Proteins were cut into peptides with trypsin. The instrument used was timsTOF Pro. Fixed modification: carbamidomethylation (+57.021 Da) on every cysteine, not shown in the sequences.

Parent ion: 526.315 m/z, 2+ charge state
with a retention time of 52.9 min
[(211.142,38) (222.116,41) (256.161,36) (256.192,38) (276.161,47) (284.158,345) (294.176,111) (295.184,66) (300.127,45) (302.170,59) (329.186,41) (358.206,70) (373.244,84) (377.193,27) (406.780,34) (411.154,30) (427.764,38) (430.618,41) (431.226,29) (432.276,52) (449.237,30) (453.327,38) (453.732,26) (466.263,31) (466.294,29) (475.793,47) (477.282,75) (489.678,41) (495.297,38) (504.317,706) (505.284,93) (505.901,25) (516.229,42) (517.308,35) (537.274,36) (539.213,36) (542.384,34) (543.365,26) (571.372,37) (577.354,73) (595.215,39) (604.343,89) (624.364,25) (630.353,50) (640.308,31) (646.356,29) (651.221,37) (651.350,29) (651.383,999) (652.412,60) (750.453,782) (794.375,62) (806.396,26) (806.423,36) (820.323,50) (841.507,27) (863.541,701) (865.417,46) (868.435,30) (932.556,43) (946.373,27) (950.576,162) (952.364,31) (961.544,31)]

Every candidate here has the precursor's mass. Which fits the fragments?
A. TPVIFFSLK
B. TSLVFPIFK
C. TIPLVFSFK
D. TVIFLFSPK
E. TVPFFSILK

(B)
b and y ions matched: 2 for A, 9 for B, 3 for C, 2 for D and 2 for E.

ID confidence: confident, 99%
What each peak is:
| m/z | ion |
|---|---|
| 211.142 | PI internal |
| 284.158 | b3-H2O |
| 294.176 | y2 |
| 302.170 | b3 |
| 432.276 | y7^2 |
| 475.793 | y8^2 |
| 504.317 | y4 |
| 517.308 | precursor-H2O^2 |
| 651.383 | y5 |
| 750.453 | y6 |
| 863.541 | y7 |
| 932.556 | y8-H2O |
| 950.576 | y8 |